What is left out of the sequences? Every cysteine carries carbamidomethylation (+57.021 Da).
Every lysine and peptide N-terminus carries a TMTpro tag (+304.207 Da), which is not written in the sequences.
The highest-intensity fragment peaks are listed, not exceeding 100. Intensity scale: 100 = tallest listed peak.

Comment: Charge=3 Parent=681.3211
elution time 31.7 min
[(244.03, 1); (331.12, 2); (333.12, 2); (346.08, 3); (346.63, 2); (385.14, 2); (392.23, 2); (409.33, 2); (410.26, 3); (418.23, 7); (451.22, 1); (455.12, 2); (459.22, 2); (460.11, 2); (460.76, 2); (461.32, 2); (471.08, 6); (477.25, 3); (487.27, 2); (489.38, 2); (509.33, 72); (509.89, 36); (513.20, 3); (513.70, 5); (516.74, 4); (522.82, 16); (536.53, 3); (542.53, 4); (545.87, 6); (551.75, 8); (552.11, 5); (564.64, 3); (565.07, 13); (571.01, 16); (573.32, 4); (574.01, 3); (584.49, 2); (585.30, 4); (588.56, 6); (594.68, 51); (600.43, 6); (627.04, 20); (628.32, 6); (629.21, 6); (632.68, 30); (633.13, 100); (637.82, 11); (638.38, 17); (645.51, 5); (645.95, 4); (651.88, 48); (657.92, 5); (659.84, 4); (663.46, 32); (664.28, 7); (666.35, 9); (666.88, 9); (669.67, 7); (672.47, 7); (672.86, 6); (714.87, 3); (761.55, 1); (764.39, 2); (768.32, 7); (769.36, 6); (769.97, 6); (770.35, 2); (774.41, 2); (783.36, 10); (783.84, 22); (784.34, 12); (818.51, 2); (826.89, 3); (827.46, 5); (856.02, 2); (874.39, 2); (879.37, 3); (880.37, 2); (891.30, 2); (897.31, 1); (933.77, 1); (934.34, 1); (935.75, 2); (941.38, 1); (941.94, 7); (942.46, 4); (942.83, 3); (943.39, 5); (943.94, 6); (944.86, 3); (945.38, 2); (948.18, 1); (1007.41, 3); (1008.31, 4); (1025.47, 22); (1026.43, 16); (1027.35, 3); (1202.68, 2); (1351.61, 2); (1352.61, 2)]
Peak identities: 509.33 (b7 2+), 594.68 (b16 3+), 651.88 (b18 3+), 663.46 (a3), 632.68 (b17 3+), 783.84 (b13 2+), 1025.47 (y12), 1026.43 (y12 isotope), 522.82 (b13 3+), 571.01 (y13 2+), 637.82 (b10 2+), 666.35 (b11 2+), 551.75 (b14 3+), 768.32 (y9), 573.32 (b9 2+), 513.20 (y12 2+), 477.25 (y6), 714.87 (b12 2+), 826.89 (b14 2+)
Putative peptide: RTEGPGDGAEGPHSGADGA
Confidence: 0.99
Alternative assignments: none
Theoretical neutral mass: 2040.9422 Da; Precursor error: -0.3 ppm; Backbone bonds with an ion: 11 of 18; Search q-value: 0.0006; From protein: Trypsin-co-occurring domain-containing protein (KY5_6772c, A0A291QJ12); Residues: 116-134; Organism: Streptomyces formicae; Stretches of unproven order: R1-G6, G8-A9, G15-A16

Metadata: Sample from Streptomyces formicae. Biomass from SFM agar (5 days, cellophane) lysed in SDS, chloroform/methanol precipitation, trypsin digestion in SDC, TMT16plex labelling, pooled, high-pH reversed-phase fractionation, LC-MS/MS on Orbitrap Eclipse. The sample: material: whole-cell biomass; medium: SFM agar; time: 5 days growth. The peptides come from proteins digested with trypsin. Measured on Orbitrap Eclipse (CID). Fragment tolerance: 0.5 m/z.